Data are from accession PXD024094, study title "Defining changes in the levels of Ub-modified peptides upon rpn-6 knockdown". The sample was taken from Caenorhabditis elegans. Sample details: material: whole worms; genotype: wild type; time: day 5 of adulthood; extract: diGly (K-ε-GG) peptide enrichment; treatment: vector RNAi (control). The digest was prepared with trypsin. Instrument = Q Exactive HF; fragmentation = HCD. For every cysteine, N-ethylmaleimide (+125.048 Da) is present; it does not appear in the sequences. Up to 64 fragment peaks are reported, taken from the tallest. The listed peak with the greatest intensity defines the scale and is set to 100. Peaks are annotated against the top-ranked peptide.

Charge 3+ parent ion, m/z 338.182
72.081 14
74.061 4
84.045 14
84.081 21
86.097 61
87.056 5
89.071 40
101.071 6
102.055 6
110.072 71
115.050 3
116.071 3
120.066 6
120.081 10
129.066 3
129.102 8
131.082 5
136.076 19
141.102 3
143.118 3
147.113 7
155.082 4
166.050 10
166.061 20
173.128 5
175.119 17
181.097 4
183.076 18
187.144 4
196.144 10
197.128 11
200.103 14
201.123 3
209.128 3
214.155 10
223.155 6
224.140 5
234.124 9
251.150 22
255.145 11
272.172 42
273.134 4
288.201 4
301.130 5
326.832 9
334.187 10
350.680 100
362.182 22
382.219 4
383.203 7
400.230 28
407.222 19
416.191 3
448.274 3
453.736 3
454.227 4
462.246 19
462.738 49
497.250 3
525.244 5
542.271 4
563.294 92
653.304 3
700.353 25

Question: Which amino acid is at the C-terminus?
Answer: R (arginine).

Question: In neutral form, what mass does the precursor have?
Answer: 1011.524 Da, which is the difference m/z − 1.00728 multiplied by 3.

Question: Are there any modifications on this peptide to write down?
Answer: Negative.

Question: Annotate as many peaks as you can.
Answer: y1 at 175.119; y2 at 272.172; y3 at 400.230; y4 at 563.294; y5 at 700.353; y5(2+) at 350.680; y5(3+) at 234.124; y6(2+) at 407.222; b2 at 200.103; y2-17 at 255.145; y3-18 at 382.219; y3-17 at 383.203; y7-17(2+) at 462.738; b2-17 at 183.076; b6-18(2+) at 362.182; int(IH-28) at 223.155; int(IH) at 251.150; int(HY-28) at 273.134; int(HY) at 301.130; int(QIHY) at 542.271; imm(Q-17) at 84.045; imm(L/I) at 86.097; imm(Q) at 101.071; imm(H) at 110.072; imm(Y) at 136.076

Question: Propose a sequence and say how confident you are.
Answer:
  AQIHYQPR - confident, 99%